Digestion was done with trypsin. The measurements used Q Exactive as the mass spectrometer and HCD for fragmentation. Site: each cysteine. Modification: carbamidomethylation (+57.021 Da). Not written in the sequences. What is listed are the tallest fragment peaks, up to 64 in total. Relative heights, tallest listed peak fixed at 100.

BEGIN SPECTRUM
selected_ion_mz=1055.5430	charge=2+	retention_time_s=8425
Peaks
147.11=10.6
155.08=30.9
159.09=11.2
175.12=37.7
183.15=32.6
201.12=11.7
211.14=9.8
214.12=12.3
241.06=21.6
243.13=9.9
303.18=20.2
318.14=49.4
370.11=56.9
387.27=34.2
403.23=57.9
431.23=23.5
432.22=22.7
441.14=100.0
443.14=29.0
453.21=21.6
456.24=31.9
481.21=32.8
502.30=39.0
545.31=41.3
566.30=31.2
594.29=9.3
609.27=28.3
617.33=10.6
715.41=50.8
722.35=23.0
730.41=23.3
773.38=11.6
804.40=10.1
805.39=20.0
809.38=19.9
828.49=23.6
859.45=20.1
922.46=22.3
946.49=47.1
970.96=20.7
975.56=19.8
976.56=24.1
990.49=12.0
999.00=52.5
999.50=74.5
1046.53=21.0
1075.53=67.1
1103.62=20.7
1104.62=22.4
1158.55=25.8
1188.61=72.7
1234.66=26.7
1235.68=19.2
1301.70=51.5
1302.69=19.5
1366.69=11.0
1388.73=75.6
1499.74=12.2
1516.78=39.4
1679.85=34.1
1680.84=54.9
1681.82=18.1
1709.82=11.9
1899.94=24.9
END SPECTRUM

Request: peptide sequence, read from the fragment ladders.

Precursor m/z 1055.5430 at 2+ works out to 2109.071 Da neutral mass.

With water plus a proton (19.018) as the starting point, the y ladder from the C-terminus reads:
y1 175.12: +156.10 = R
y3 387.27: +212.15 = a gap that fits L/I + V (order open)
y4 502.30: +115.03 = D
y5 617.33: +115.03 = D
y6 730.41: +113.08 = L/I
y7 859.45: +129.04 = E
y8 946.49: +87.04 = S
y9 1075.53: +129.04 = E
y10 1188.61: +113.08 = L/I
y11 1301.70: +113.09 = L/I
y12 1388.73: +87.03 = S
y13 1516.78: +128.05 = Q
y14 1679.85: +163.07 = Y
y16 1899.94: +220.09 = a gap that fits G + Y (order open)
From the last y ion to the intact peptide (MH+): 210.14 = a gap that fits L/I + P (order open)

b ions: N-terminus first, starting mass one proton (1.007):
b2 211.14: +210.13 = a gap that fits L/I + P (order open)
b4 431.23: +220.09 = a gap that fits G + Y (order open)
b5 594.29: +163.06 = Y
b6 722.35: +128.06 = Q
b7 809.38: +87.03 = S
b8 922.46: +113.08 = L/I

From these steps alone: [210.13 Da][220.09 Da]YQSLLESELDD[212.15 Da]R. Any L could be I.

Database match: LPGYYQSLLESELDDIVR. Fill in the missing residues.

LP weighs 210.137, for the gap of 210.13.
GY weighs 220.085, for the gap of 220.09.
IV weighs 212.152, for the gap of 212.15.
Total: 2109.063 Da calculated, 2109.071 Da from the precursor.

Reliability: very strong, 99%
Peak assignments:
155.08	int PG
175.12	y1
183.15	a2
201.12	int SL
211.14	b2
243.13	int LE
318.14	int PGY
387.27	y3
403.23	a4
431.23	b4
481.21	int PGYY
502.30	y4
566.30	a5
594.29	b5
609.27	int PGYYQ
617.33	y5
722.35	b6
730.41	y6
809.38	b7
859.45	y7
922.46	b8
946.49	y8
990.49	y17-NH3++
999.00	y17++
999.50	y17++ 13C
1046.53	parent-H2O++
1075.53	y9
1188.61	y10
1301.70	y11
1388.73	y12
1499.74	y13-NH3
1516.78	y13
1679.85	y14
1899.94	y16